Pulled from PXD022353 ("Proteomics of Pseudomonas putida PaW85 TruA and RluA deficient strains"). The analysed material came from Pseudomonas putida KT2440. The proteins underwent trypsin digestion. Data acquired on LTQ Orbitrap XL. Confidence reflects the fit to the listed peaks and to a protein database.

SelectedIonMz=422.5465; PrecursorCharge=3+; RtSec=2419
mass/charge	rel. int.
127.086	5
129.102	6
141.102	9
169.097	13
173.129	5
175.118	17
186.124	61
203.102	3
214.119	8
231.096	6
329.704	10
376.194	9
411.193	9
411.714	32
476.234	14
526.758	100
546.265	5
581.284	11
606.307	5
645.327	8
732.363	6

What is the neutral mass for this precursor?
With 1.00728 as the proton mass, (m/z − 1.00728) × 3 = 1264.618 Da.

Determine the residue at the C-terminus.
Arginine, R.

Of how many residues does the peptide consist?
The peptide is 11 residues long.

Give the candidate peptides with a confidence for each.
* NVTEAGAYRER	very high

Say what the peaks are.
175.118: y1 | 186.124: a2 | 203.102: internal TE-CO | 214.119: b2 | 231.096: internal TE | 376.194: y6^2 | 411.714: y7^2 | 476.234: y8^2 | 526.758: y9^2 | 546.265: b10^2

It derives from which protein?
Dihydroorotase (pyrC, Q88NW7), residues 49 to 59.

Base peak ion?
The m/z 526.758 peak is y9^2, meaning the last 9 residues (TEAGAYRER), charge 2+.

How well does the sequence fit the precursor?
The m/z calculates to 422.5459, so the error is +1.3 ppm.